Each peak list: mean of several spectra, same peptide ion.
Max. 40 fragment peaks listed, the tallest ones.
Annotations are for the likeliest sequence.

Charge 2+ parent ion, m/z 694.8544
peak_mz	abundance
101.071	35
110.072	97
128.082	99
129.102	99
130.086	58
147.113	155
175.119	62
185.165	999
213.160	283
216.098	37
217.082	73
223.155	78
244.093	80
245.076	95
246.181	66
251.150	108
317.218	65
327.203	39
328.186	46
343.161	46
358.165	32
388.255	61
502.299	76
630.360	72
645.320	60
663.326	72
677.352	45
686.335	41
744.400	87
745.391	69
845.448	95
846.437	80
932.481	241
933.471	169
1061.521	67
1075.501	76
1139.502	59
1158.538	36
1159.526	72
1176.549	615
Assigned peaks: 185.17: a2, 1176.55: y11, 213.16: b2, 932.48: y9, 933.47: y9 iso1, 147.11: y1, 129.10: y1-H2O, 245.08: int. N(deam)E, 845.45: y8, 744.40: y7, 846.44: y8 iso1, 502.30: y5, 217.08: int. ES, 1159.53: y11-NH3, 630.36: y6, 745.39: y7 iso1, 1061.52: y10, 246.18: y2, 317.22: y3, 388.26: y4, 130.09: y1-NH3, 328.19: b3, 686.34: parent-NH3 2+, 216.10: int. TN, 1158.54: y11-H2O, 101.07: imm. Q, 358.17: int. IN(deam)E
Best candidate: VIN(deam)ESTNQNAAVK (prob. 95%)
Modified residues: deamidation on N3
Chemical formula: C57H97N17O23
Backbone bonds with an ion: 11 of 12
Protein: Protein translocase subunit SecF (secF, P0AG93)
Location: 117-129
Taxon: Escherichia coli
Order not shown by the fragments: V1-I2

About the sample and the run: Sampled organism(s): Escherichia coli. Ion dissociation was performed by HCD.